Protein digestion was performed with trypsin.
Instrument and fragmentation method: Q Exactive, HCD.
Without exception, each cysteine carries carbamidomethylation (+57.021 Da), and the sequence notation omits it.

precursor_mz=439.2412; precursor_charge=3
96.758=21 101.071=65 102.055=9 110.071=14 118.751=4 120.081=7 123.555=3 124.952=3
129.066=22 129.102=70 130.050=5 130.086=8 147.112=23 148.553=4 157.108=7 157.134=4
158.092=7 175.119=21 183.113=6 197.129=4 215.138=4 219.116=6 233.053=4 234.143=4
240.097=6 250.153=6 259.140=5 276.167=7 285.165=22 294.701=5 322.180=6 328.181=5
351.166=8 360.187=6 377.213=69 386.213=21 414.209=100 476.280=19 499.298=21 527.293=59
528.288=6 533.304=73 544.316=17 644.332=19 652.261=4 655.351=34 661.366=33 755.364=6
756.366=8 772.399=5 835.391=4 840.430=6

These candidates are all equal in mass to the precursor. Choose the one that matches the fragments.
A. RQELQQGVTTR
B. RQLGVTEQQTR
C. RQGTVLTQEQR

Best fit: A

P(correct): 99%
Peak annotations: 101.071 (imm. Q) | 102.055 (imm. E) | 157.108 (y1-H2O) | 158.092 (y1-NH3) | 175.119 (y1) | 259.140 (y2-NH3) | 276.167 (y2) | 285.165 (b2) | 322.180 (y6-H2O++) | 328.181 (b5++) | 360.187 (y3-NH3) | 377.213 (y3) | 386.213 (a3) | 414.209 (b3) | 476.280 (y4) | 499.298 (a4) | 527.293 (b4) | 533.304 (y5) | 644.332 (y6-NH3) | 655.351 (b5) | 661.366 (y6) | 772.399 (y7-NH3) | 840.430 (b7)